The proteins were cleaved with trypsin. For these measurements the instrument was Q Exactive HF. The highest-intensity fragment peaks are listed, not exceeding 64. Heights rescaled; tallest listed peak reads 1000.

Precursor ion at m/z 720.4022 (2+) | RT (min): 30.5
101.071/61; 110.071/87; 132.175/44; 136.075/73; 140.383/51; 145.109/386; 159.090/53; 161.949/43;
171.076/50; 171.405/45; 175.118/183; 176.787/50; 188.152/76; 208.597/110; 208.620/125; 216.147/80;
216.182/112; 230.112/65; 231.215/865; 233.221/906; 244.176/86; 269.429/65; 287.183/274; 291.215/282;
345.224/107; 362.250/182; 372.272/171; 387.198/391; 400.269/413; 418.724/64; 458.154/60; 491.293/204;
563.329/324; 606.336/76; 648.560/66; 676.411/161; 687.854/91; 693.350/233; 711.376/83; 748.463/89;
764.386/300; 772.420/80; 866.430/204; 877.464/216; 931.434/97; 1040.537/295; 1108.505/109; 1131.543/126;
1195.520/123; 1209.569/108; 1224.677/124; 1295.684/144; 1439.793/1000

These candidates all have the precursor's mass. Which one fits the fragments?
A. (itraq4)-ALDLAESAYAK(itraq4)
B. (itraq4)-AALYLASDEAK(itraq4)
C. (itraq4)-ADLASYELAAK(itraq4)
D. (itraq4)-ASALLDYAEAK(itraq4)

Choose B, (itraq4)-AALYLASDEAK(itraq4).

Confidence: 99%
Assignments: 136.075: Imm-Y, 145.109: intact tag, 188.152: a1, 216.147: b1, 287.183: b2, 291.215: y1, 345.224: y2-NH3, 362.250: y2, 372.272: a3, 400.269: b3, 491.293: y3, 563.329: b4, 676.411: b5, 693.350: y5, 764.386: y6, 877.464: y7, 1040.537: y8, 1439.793: p